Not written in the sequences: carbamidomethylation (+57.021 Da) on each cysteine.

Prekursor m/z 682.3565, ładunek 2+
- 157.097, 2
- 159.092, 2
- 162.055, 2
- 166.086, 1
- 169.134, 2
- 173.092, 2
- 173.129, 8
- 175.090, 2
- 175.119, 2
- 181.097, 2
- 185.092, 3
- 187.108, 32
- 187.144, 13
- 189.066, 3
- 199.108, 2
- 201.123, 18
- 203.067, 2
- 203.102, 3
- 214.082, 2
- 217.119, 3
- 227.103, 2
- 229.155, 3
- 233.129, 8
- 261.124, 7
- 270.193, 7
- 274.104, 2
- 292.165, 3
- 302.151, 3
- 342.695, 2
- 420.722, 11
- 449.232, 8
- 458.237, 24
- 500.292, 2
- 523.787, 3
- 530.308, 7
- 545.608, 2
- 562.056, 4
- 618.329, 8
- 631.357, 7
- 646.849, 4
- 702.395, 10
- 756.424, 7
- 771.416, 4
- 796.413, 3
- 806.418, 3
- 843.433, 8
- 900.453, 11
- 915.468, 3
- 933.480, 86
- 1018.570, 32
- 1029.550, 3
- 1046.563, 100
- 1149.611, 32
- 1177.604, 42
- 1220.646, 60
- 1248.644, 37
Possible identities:
#1 RLPYTASSGLMAP: 99%
Mods: none | Elemental formula: C60H98N16O18S | Theoretical neutral mass: 1362.6966 Da | Bonds covered: 8 of 12 | Protein match: V-type proton ATPase subunit S1 (Atp6ap1, Q9R1Q9) | Location: 174-186 | Protein's organism: Mus musculus | Neutral mass: 1362.698 Da
Fragment annotation: 1046.563: b10, 933.480: b9, 1220.646: a12, 1177.604: b11, 1248.644: b12, 1149.611: a11, 187.108: y2, 1018.570: a10, 458.237: b9-H2O^2+, 702.395: b6, 233.129: int PY-CO, 270.193: b2, 530.308: b4, 261.124: int PY, 631.357: b5, 771.416: b7-H2O, 523.787: b10^2+, 302.151: int GLM, 915.468: b9-H2O, 342.695: b6-H2O^2+, 173.092: int TA

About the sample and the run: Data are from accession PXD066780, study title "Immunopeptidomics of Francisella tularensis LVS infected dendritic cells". Enzyme field: none; sample not digested. The measurements were made on Q Exactive.